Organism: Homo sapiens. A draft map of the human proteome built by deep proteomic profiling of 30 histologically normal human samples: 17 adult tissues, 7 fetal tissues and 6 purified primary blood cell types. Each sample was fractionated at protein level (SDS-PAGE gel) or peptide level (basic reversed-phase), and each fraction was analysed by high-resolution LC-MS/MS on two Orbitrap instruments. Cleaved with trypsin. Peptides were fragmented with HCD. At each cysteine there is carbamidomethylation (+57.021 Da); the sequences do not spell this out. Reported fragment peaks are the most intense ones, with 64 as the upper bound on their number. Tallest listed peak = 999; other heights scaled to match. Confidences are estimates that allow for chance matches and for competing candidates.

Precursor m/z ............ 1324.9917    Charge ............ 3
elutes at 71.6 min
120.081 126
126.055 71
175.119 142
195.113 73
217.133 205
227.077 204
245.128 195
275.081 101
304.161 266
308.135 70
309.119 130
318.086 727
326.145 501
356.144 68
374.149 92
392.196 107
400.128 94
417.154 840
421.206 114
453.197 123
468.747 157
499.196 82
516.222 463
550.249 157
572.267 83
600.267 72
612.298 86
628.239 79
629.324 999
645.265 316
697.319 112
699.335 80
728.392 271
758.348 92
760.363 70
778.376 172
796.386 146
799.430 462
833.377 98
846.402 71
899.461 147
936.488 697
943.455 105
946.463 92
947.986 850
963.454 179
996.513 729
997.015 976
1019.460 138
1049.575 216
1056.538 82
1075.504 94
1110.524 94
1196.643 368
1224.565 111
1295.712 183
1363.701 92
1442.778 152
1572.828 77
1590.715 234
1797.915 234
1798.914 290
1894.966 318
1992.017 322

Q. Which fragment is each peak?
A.
- y1, 175.12
- y2, 304.16
- y5, 629.32
- y6, 728.39
- y7, 799.43
- y8, 936.49
- y8²⁺, 468.75
- y9, 1049.58
- y10, 1196.64
- y11, 1295.71
- y12, 1442.78
- y15, 1797.92
- y15²⁺, 899.46
- y16, 1894.97
- y16²⁺, 947.99
- y17, 1992.02
- y17²⁺, 996.51
- b2, 318.09
- b3, 417.15
- b4, 516.22
- b5, 645.27
- b6, 758.35
- b8, 1019.46
- b13, 1590.72
- y5-NH3, 612.30
- b3-NH3, 400.13
- b4-NH3, 499.20
- b5-NH3, 628.24
- internal PP, 195.11
- internal PF-CO, 217.13
- internal PF, 245.13
- internal EEP, 356.14
- internal PFF, 392.20
- internal PPPE, 421.21
- internal PPEE, 453.20
- internal PPPEE, 550.25
- internal PPEEF, 600.27
- internal PPPEEF, 697.32
- internal PPEEFV, 699.34
- immonium F, 120.08
- y17²⁺+i, 997.02
- y15+i, 1798.91

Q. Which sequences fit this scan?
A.
1. (+43.01)-NCVVELNFGQKEEPFFPPPEEFVFIHAVPVEER: firm